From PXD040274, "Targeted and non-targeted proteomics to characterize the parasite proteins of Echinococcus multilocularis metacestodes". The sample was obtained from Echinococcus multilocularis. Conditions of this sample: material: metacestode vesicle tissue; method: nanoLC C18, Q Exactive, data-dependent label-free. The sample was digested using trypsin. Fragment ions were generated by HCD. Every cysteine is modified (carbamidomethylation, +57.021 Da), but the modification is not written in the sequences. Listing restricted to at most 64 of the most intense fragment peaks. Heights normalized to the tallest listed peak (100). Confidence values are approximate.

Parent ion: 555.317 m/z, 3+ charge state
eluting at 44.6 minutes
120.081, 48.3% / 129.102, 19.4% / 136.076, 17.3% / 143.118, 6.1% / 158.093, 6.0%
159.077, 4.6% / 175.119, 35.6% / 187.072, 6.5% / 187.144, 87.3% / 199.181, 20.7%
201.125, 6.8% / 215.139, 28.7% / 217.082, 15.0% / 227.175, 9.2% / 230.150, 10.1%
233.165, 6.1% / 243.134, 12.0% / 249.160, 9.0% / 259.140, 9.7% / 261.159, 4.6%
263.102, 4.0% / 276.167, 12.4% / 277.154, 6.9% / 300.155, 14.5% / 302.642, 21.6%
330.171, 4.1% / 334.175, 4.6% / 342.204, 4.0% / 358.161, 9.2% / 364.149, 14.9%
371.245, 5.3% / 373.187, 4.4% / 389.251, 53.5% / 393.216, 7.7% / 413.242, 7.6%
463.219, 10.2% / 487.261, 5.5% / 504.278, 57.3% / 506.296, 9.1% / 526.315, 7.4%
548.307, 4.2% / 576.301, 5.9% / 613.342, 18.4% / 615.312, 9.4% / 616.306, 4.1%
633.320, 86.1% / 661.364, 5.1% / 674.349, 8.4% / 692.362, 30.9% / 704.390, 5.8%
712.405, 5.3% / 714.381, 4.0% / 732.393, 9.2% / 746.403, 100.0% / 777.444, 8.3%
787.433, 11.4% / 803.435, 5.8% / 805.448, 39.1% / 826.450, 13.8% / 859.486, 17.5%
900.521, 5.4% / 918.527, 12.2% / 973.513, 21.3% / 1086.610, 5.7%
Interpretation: TKYIGELILEDLTR
Assignment confidence: 0.90
Modified residues: none | Chemical formula: C75H126N18O24 | Calculated mass: 1662.9192 Da | Bond coverage: 11 of 13 | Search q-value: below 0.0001 | From protein: UDP-glucose 4-epimerase (EmuJ_000984800, A0A068YIL7) | Residues: 159-172 | Measured neutral mass: 1662.929 Da | Residues whose order the peaks leave open: T1-K2, G5-E6
Fragment assignments:
- 175.119: y1
- 276.167: y2
- 389.251: y3
- 504.278: y4
- 633.320: y5
- 746.403: y6
- 859.486: y7
- 230.150: b2
- 393.216: b3
- 506.296: b4
- 692.362: b6
- 805.448: b7
- 918.527: b8
- 158.093: y1-NH3
- 259.140: y2-NH3
- 371.245: y3-H2O
- 615.312: y5-H2O
- 674.349: b6-H2O
- 787.433: b7-H2O
- 900.521: b8-H2O
- 159.077: internal GE-CO
- 187.072: internal GE
- 199.181: internal LI-CO
- 227.175: internal LI
- 243.134: internal EL
- 249.160: internal YI-CO
- 277.154: internal YI
- 300.155: internal IGE
- 334.175: internal YIG
- 358.161: internal LED
- 413.242: internal IGEL
- 463.219: internal YIGE
- 136.076: imm(Y)
Further peaks fit a co-eluting peptide: TITDFLFNVSHTLR/3 at m/z 555.30, with b2 215.139, y5 613.342, y6 712.405, y7 826.450, y9 1086.610